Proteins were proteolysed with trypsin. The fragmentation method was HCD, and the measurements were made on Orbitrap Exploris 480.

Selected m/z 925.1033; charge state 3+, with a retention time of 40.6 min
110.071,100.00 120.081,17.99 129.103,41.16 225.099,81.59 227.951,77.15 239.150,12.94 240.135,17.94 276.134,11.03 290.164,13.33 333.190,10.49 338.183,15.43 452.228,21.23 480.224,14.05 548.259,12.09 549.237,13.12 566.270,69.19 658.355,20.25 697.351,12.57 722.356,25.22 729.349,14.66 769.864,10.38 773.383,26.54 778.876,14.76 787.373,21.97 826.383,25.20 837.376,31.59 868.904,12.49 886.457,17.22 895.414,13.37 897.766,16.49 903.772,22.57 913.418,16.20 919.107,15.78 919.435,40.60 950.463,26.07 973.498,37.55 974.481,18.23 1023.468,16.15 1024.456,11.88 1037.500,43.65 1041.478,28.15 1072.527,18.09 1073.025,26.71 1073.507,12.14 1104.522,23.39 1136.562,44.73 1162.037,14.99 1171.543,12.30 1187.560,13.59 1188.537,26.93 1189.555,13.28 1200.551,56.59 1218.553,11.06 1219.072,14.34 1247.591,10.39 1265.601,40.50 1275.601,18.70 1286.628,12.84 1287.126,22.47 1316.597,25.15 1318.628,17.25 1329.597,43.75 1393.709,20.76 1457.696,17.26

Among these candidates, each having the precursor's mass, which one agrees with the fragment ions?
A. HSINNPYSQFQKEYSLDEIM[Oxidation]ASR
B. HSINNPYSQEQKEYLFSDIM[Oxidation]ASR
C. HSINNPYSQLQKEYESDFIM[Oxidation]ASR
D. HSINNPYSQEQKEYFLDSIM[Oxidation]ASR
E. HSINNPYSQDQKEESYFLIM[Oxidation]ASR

A, sequence HSINNPYSQFQKEYSLDEIM[Oxidation]ASR.

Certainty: confident, 99%
Peaks accounted for: H immonium 110.07, F immonium 120.08, b2 225.10, QF internal 276.13, y3 333.19, b3 338.18, b4 452.23, y4 480.22, b5-H2O 548.26, b5-NH3 549.24, b5 566.27, y6-CH4SO 658.36, y12-CH4SO++ 697.35, y6 722.36, y12++ 729.35, y7-CH4SO 773.38, b13++ 787.37, b7 826.38, y7 837.38, b14++ 868.90, b8-H2O 895.41, p-CH4SO+++ 903.77, b8 913.42, p-H2O+++ 919.11, p-NH3+++ 919.44, y8 950.46, y9-CH4SO 973.50, b9-H2O 1023.47, b9-NH3 1024.46, y9 1037.50, b9 1041.48, y18-CH4SO++ 1072.53, y18-CH4SO++ 13C 1073.03, y18++ 1104.52, y10-CH4SO 1136.56, b10 1188.54, y10 1200.55, y20++ 1218.55, b21-H2O++ 1247.59, y11-CH4SO 1265.60, y22-CH4SO++ 1286.63, y22-CH4SO++ 13C 1287.13, b11 1316.60, y22++ 1318.63, y11 1329.60, y12 1457.70